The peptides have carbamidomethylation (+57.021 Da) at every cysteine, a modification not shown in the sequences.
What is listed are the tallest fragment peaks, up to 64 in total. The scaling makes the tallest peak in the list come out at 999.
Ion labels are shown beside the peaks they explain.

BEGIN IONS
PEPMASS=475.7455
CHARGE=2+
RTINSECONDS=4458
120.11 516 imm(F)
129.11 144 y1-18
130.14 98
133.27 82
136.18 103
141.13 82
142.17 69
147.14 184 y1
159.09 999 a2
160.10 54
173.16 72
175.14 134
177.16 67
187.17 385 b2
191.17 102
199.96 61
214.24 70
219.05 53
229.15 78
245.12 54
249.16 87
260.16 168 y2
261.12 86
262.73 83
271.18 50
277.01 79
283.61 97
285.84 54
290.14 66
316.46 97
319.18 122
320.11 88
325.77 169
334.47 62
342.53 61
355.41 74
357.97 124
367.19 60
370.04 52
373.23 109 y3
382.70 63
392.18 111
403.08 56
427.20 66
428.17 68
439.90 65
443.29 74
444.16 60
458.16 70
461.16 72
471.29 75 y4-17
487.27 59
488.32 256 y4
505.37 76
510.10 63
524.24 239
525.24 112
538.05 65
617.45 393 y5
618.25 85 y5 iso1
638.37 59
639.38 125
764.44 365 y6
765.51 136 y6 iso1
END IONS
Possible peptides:
1. DAFEDLLK | secure, 99%
Monoisotopic mass: 949.4757 Da
Precursor error: +0.8 ppm
Bond coverage: 6 of 7
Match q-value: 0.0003
Organism: Methylorubrum extorquens

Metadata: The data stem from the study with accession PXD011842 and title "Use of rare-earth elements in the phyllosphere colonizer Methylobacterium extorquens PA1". Organism of origin: Methylorubrum extorquens PA1. Recorded for this sample: strain: PA1; material: bacterial cells. Peptides were produced with trypsin as the protease. Mass spectrometer: Orbitrap Fusion. Fragmentation method: HCD. Fragments were measured at unit resolution, so match them within 0.5 m/z.